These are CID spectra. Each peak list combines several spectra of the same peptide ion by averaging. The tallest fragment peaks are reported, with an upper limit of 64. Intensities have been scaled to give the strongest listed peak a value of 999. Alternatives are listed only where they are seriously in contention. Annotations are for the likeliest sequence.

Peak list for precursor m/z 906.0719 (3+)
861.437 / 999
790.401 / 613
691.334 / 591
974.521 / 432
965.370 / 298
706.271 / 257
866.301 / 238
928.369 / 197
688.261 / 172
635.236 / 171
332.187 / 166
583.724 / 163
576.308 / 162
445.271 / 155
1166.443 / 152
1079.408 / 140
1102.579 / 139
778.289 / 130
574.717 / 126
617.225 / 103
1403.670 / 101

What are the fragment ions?
332.19: y3
445.27: y4
576.31: y5
691.33: y6
790.40: y7
861.44: y8
974.52: y9
1102.58: y10
1403.67: y13
635.24: b7
706.27: b8
866.30: b9
965.37: b10
1079.41: b11
1166.44: b12
617.23: b7-H2O
688.26: b8-H2O

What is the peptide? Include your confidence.
TASC[+57.0215]GGTAC[+57.0215]VNSFGDEQLAVDMLANK
P(correct): 0.99